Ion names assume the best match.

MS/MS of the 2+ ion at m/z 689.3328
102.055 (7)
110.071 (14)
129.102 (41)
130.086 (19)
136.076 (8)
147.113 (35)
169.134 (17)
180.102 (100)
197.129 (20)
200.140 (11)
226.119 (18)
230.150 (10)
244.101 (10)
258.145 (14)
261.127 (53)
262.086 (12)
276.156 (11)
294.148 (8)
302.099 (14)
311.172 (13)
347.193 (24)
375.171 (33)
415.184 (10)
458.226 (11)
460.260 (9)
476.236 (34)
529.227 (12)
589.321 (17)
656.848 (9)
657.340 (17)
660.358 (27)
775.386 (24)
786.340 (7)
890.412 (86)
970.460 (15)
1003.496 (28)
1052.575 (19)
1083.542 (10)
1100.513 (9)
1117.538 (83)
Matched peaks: 147.11 = y1 +K | 276.16 = y2 +E | 347.19 = y3 +A | 476.24 = y4 +E | 589.32 = y5 +I | 660.36 = y6 +A | 775.39 = y7 +D | 890.41 = y8 +D | 1003.50 = y9 +I | 1117.54 = y10 +N | 261.13 = b2 +LM(ox) | 375.17 = b3 +N | 129.10 = y1-H2O | 130.09 = y1-NH3 | 258.15 = y2-H2O | 458.23 = y4-H2O | 1100.51 = y10-NH3 | 197.13 = b2-CH4SO | 311.17 = b3-CH4SO | 657.34 = precursor-CH4SO²⁺ | 262.09 = int(M(ox)N) | 302.10 = int(DDA) | 415.18 = int(IDDA) | 102.06 = immonium E
Likeliest peptide: LM(ox)NIDDAIEAEK
P(correct): 99%
Chemical formula: C57H96N14O23S; Monoisotopic mass: 1376.6493 Da; Share of listed intensity explained: 70%; Stretches of unproven order: L1-M2

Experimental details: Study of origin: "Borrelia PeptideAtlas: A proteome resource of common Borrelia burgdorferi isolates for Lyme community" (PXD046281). Sampled organism(s): Borreliella burgdorferi. Recorded for this sample: run type: fraction series; strain: B31-5A4; extract: total proteome, high pH reversed-phase fractionation; fraction: fraction 9.